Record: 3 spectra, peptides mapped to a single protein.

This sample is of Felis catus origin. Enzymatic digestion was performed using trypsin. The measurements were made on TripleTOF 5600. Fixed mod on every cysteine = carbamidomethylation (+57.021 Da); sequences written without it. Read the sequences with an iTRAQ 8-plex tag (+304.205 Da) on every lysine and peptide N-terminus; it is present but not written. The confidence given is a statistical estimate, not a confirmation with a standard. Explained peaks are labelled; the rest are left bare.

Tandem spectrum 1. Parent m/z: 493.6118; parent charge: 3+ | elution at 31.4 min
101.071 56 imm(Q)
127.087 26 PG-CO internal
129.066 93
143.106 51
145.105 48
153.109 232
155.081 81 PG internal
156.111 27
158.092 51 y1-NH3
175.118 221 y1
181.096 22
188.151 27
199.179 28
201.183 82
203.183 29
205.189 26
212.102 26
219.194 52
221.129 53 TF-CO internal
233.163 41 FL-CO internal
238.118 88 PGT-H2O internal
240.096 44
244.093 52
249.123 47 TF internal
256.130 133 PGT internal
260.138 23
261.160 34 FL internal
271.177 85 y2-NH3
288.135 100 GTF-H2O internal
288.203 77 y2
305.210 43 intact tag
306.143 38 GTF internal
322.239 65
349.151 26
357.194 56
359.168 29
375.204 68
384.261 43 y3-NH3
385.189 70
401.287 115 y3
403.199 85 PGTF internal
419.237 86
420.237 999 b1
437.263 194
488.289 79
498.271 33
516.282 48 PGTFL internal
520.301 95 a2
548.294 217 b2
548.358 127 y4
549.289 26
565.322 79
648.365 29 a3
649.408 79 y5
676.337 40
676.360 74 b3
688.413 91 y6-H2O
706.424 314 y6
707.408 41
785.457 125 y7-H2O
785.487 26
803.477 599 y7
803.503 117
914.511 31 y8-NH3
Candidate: DQQPGTFLLR (prob. 99%)

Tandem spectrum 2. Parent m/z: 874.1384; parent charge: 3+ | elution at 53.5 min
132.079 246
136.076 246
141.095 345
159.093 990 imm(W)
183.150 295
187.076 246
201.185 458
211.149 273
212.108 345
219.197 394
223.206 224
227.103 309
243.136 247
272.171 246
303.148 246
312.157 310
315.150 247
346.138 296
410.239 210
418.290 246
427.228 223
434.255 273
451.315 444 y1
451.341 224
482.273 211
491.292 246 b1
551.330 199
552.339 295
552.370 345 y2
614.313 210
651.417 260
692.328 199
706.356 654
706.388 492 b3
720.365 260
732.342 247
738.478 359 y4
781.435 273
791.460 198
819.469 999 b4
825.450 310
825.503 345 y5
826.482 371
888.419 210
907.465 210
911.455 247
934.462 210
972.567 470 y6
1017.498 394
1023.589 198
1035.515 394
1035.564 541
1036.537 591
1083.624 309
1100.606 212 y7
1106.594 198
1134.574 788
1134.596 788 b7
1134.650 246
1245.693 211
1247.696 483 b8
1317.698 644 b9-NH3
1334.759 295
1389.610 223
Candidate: WSQLSEVLSWQFSSVTK (prob. 99%)

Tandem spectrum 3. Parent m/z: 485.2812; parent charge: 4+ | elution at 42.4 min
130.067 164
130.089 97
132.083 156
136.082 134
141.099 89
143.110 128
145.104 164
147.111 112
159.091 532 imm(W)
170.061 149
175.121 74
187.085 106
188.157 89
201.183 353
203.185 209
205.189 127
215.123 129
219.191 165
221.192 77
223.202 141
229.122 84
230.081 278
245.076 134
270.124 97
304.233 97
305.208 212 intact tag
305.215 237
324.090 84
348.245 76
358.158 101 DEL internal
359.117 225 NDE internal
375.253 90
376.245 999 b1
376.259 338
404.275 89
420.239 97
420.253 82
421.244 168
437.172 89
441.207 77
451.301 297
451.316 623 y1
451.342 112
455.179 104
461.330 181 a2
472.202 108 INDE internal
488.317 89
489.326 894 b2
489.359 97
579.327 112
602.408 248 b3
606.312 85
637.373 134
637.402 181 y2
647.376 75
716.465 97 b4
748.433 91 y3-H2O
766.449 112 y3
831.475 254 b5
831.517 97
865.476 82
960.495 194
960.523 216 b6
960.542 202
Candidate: ALINDELVEWK (prob. 99%)

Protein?
Signal transducer and activator of transcription (STAT1, A0ABI7ZKF4).

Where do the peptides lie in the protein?
ALINDELVEWK (365-375), WSQLSEVLSWQFSSVTK (630-646), DQQPGTFLLR (728-737).

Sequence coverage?
The covered part amounts to 38 of 885 residues (4%).